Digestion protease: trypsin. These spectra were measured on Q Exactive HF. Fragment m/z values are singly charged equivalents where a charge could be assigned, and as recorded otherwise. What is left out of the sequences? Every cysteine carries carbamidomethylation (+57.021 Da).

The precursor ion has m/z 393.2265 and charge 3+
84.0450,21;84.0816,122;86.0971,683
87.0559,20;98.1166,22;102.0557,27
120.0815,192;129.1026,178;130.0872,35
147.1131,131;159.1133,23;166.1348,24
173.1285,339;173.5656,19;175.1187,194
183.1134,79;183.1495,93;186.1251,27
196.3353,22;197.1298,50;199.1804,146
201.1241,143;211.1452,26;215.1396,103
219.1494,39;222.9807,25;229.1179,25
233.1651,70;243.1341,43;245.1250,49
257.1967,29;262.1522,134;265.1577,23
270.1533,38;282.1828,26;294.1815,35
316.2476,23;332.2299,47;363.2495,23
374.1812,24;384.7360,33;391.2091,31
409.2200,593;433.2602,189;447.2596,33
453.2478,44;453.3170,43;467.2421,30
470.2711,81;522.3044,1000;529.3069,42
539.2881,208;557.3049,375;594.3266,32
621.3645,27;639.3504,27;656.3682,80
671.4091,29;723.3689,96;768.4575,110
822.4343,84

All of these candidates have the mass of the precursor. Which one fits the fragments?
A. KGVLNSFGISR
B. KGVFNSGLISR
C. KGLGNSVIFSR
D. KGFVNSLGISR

C (KGLGNSVIFSR).

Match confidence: near certain
Peak annotations:
ion	m/z
imm K-NH3	84.08
imm L/I	86.10
imm N	87.06
imm F	120.08
y1	175.12
b2	186.13
y2-NH3	245.13
y2	262.15
b6-H2O^2+	270.15
b3-NH3	282.18
y3-H2O	391.21
y3	409.22
int. SVIF	447.26
b5-NH3	453.25
b5	470.27
y4	522.30
a6	529.31
b6-H2O	539.29
b6	557.30
y5	621.36
b7-NH3	639.35
b7	656.37
y7	822.43